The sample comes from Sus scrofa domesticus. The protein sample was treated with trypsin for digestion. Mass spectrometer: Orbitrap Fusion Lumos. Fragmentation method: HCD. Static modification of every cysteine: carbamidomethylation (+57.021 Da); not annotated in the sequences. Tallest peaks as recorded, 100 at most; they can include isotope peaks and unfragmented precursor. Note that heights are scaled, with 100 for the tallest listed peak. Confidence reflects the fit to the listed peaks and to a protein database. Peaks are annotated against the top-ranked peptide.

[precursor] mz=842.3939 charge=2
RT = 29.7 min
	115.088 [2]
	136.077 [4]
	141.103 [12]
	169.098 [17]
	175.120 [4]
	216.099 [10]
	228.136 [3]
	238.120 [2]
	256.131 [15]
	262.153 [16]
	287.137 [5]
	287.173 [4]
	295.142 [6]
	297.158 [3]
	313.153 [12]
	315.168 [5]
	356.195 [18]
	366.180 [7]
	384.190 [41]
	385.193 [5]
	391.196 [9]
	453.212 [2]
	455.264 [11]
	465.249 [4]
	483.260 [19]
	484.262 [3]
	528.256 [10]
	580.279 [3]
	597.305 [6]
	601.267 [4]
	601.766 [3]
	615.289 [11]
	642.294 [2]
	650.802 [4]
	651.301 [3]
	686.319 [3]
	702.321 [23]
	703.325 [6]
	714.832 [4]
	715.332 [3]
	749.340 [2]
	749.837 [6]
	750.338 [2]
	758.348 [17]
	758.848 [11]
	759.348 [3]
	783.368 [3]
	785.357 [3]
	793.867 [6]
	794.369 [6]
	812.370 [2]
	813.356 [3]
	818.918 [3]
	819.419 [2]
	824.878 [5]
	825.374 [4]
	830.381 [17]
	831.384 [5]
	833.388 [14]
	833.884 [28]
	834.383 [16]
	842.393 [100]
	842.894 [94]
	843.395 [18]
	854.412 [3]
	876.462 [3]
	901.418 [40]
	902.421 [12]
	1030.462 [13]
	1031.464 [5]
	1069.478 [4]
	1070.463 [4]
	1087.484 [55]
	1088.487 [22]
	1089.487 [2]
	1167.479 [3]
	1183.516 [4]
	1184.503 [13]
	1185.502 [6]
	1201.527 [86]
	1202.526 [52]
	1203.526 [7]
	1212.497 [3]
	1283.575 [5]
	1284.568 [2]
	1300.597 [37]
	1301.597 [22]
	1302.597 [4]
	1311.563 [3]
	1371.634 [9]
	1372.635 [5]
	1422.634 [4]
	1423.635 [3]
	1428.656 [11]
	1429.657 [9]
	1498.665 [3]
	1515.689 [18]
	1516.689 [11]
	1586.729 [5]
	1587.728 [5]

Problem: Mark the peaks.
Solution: 175.120 = y1 +R, 262.153 = y2 +S, 391.196 = y3 +E, 528.256 = y4 +H, 615.289 = y5 +S, 702.321 = y6 +S, 830.381 = y7 +Q, 901.418 = y8 +A, 1030.462 = y9 +E, 1087.484 = y10 +G, 1201.527 = y11 +N, 601.267 = y11^2, 1300.597 = y12 +V, 650.802 = y12^2, 1371.634 = y13 +A, 686.319 = y13^2, 1428.656 = y14 +G, 714.832 = y14^2, 1515.689 = y15 +S, 758.348 = y15^2, 1586.729 = y16 +A, 793.867 = y16^2, 169.098 = b2 +PA, 256.131 = b3 +S, 313.153 = b4 +G, 384.190 = b5 +A, 483.260 = b6 +V, 597.305 = b7 +N, 783.368 = b9 +GE, 854.412 = b10 +A, 1422.634 = b15, 812.370 = y7-18, 813.356 = y7-17, 1070.463 = y10-17, 1183.516 = y11-18, 1184.503 = y11-17, 1283.575 = y12-17, 642.294 = y12-17^2, 1498.665 = y15-17, 749.340 = y15-18^2, 749.837 = y15-17^2, 785.357 = y16-17^2, 238.120 = b3-18, 295.142 = b4-18, 366.180 = b5-18, 465.249 = b6-18, 580.279 = b7-17, 141.103 = a2, 228.136 = a3, 356.195 = a5, 455.264 = a6, 833.388 = precursor-18^2, 833.884 = precursor-17^2, 842.393 = precursor^2, 216.099 = int. QS, 287.137 = int. AQS, 315.168 = int. SGAV, 385.193 = b5 isotope, 484.262 = b6 isotope, 601.766 = y11^2 isotope, 651.301 = y12^2 isotope, 703.325 = y6 isotope, 715.332 = y14^2 isotope, 750.338 = y15-17^2 isotope, 758.848 = y15^2 isotope, 759.348 = y15^2 2nd isotope, 794.369 = y16^2 isotope, 831.384 = y7 isotope, 834.383 = precursor-17^2 isotope, 842.894 = precursor^2 isotope, 843.395 = precursor^2 2nd isotope, 902.421 = y8 isotope, 1031.464 = y9 isotope, 1088.487 = y10 isotope, 1089.487 = y10 2nd isotope, 1185.502 = y11-17 isotope, 1202.526 = y11 isotope, 1203.526 = y11 2nd isotope, 1284.568 = y12-17 isotope, 1301.597 = y12 isotope, 1302.597 = y12 2nd isotope, 1372.635 = y13 isotope, 1423.635 = b15 isotope, 1429.657 = y14 isotope, 1516.689 = y15 isotope, 1587.728 = y16 isotope

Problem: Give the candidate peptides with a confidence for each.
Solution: PASGAVNGEAQSSHESR
Assignment confidence: secure

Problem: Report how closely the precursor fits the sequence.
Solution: With a calculated m/z of 842.3877, the error comes to +7.4 ppm.

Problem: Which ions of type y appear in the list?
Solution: y1, y2, y3, y4, y5, y6, y7, y8, y9, y10, y11, y12, y13, y14, y15 and y16.